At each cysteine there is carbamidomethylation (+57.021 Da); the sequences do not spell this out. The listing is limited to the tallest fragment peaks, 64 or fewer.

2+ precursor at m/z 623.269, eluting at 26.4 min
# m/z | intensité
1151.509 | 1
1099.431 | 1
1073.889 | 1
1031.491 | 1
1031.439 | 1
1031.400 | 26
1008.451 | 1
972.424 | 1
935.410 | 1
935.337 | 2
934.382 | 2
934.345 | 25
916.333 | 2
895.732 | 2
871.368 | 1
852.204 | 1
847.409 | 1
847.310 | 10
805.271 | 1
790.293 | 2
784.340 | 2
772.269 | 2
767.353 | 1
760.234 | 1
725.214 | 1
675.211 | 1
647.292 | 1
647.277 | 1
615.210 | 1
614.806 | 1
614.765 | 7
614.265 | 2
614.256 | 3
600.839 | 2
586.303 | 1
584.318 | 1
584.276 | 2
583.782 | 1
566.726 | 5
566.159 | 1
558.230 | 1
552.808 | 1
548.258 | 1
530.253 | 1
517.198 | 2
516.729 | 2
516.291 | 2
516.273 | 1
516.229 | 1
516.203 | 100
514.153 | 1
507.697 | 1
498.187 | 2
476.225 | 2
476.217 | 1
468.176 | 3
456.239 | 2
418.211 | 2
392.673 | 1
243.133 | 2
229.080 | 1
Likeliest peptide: LTPSGY[Phospho]EWGR
Probability correct: 0.99
PTMs: phosphorylation on Y6
Matched intensity: 68%
Bond coverage: 5 of 9
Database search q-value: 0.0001
Source protein: Pre-mRNA-processing-splicing factor 8 (PRPF8, Q6P2Q9)
Species: Homo sapiens
Measured neutral mass: 1244.523 Da
Assignments: 516.20 y8^2, 566.73 y9^2, 614.27 precursor-18^2, 790.29 y5, 847.31 y6, 916.33 y7-18, 934.35 y7, 1031.40 y8

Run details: The sample was sourced from Homo sapiens. Peptides were generated by digestion with trypsin.